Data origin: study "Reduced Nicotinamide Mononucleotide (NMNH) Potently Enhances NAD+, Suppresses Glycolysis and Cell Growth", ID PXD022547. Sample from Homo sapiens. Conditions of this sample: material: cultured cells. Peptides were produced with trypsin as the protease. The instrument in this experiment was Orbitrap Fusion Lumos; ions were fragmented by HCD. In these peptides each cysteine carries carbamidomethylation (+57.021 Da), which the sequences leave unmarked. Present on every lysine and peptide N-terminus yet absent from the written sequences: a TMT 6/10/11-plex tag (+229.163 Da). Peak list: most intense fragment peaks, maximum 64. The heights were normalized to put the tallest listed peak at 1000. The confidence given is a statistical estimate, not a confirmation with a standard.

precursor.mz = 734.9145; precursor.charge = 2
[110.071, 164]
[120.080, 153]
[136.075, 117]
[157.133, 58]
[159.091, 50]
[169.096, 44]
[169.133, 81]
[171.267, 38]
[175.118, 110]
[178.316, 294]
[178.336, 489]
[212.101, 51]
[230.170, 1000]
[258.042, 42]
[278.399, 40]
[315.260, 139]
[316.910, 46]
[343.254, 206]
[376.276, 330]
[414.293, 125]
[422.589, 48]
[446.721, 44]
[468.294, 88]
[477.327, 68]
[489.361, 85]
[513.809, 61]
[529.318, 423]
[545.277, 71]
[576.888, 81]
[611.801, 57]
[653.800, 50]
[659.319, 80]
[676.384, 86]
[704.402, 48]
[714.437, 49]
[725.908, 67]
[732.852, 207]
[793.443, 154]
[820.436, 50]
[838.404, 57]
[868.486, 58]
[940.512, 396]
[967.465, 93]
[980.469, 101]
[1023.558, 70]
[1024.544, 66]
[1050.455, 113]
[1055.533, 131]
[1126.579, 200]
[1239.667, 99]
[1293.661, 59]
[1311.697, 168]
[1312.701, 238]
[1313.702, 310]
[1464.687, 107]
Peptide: LADFGSCLK
Conf.: 99%
Alternatives: n/a
Molecular formula: C60[13C]8H111N13[15N]2O18S; Precursor mass error: -1.1 ppm; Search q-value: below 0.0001; Measured neutral mass: 1467.814 Da; Order taken from the database: G5-S6
What each peak is: 376.276 (y1), 489.361 (y2), 793.443 (y5), 940.512 (y6), 1055.533 (y7), 1126.579 (y8), 343.254 (b1), 414.293 (b2), 529.318 (b3), 676.384 (b4), 820.436 (b6), 980.469 (b7), 315.260 (a1), 725.908 (prec-H2O++), 120.080 (imm(F)), 230.170 (intact tag)